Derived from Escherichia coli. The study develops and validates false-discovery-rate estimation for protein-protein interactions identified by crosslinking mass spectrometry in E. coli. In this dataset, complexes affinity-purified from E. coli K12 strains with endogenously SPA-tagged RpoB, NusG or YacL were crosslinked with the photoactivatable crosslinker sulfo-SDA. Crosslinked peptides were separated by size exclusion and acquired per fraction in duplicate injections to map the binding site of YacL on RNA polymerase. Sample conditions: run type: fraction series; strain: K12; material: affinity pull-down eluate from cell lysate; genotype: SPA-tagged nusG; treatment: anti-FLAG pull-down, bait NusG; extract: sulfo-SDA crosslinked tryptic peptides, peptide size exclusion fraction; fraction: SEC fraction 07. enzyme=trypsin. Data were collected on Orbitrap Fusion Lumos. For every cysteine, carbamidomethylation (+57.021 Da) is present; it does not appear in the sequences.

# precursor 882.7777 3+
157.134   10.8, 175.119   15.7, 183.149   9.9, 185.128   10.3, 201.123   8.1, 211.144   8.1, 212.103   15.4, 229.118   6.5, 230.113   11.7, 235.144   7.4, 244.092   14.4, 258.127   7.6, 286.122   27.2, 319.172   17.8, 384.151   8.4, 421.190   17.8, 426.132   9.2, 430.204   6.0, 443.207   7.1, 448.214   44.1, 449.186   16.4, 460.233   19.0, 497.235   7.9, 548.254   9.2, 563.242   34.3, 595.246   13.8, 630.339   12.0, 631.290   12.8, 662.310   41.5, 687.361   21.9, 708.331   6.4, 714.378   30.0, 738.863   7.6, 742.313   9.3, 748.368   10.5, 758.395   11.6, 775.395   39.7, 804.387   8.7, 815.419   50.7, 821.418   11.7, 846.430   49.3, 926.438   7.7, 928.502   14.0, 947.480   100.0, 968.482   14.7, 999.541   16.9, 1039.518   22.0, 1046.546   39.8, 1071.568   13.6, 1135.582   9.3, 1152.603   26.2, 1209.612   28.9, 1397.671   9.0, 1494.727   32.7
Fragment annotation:
  175.119 y1 +R
  319.172 y3 +GS
  448.214 y4 +E
  563.242 y5 +D
  662.310 y6 +V
  775.395 y7 +L
  846.430 y8 +A
  947.480 y9 +T
  1046.546 y10 +V
  1209.612 y11 +Y
  1397.671 y13 +GM
  1494.727 y14 +P
  185.128 b2 +AI
  926.438 b9
  1039.518 b10 +L
  1152.603 b11 +L
  430.204 y4-H2O
  738.863 y14-H2O 2+
  1135.582 b11-NH3
  157.134 a2
  183.149 int. LP-CO
  201.123 int. VT
  211.144 int. LP
  212.103 int. PN
  229.118 int. DL
  286.122 int. PGM
  384.151 int. PNGD
  449.186 int. PGMY
  497.235 int. PNGDL
  548.254 int. PGMYV
  595.246 int. PNPNGD
ID: AIFPNPNGDLLPGMYVTALVDEGSR - 99%
Modified residues: none; Bonds covered: 15 of 24; From protein: Multidrug resistance protein MdtE (mdtE, Q8X4L0); Location: 274-298; Order taken from the database: A1-I2, F3-D9, G13-M14, G23-S24